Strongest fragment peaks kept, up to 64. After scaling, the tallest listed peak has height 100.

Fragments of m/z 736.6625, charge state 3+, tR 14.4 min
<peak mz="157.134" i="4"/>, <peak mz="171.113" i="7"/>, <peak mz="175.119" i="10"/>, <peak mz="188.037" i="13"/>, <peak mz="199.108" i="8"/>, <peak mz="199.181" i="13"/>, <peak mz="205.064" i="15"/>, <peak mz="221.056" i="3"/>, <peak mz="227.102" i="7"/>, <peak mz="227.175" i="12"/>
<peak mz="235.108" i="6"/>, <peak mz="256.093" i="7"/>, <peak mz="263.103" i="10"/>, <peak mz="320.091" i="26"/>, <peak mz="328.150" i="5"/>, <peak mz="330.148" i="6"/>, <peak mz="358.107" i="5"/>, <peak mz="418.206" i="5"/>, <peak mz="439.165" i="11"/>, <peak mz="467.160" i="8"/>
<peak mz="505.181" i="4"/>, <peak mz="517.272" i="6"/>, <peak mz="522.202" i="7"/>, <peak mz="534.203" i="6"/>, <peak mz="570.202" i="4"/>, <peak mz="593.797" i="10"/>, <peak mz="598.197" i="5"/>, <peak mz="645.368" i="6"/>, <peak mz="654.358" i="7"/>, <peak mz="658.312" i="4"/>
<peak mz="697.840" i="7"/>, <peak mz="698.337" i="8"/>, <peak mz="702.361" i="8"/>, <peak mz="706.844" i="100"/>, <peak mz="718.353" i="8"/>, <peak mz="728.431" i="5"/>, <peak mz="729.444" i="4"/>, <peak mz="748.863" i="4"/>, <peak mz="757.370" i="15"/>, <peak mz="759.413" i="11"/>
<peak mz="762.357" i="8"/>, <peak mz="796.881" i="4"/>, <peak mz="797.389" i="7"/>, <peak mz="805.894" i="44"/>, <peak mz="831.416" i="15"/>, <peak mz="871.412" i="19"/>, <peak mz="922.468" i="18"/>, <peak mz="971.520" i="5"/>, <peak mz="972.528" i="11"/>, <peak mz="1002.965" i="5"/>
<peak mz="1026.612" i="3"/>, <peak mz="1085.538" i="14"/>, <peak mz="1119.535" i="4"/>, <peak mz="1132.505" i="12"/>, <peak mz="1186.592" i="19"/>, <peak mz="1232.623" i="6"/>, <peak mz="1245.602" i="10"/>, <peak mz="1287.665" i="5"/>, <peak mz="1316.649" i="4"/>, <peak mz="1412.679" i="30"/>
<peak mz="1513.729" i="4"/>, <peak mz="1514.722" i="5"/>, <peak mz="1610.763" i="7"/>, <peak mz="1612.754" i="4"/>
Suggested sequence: GM(ox)DFMPTPETYYNKVNER
Assignment confidence: very high
Mods: oxidation on M2 | Chemical formula: C96H142N24O32S2 | Precursor mass error: -0.3 ppm | Matched intensity: 73% | Bond coverage: 15 of 17 | Precursor neutral mass: 2206.966 Da
Labelled peaks:
175.119 y1
418.206 y3
517.272 y4
645.368 y5
759.413 y6
922.468 y7
1085.538 y8
1186.592 y9
593.797 y9++
658.312 y10++
1412.679 y11
706.844 y11++
1513.729 y12
757.370 y12++
1610.763 y13
805.894 y13++
871.412 y14++
205.064 b2
320.091 b3
467.160 b4
598.197 b5
697.840 y11-H2O++
698.337 y11-NH3++
748.863 y12-NH3++
796.881 y13-H2O++
797.389 y13-NH3++
256.093 b3-CH4SO
534.203 b5-CH4SO
439.165 a4
570.202 a5
171.113 int. PT-CO
199.108 int. PT
227.102 int. PE
235.108 int. DF-CO
263.103 int. DF
328.150 int. TPE
330.148 int. MPT
1514.722 y12 13C

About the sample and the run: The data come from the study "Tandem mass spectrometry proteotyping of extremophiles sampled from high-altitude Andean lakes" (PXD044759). The protease used was trypsin. What were the spectra measured on? Q Exactive HF.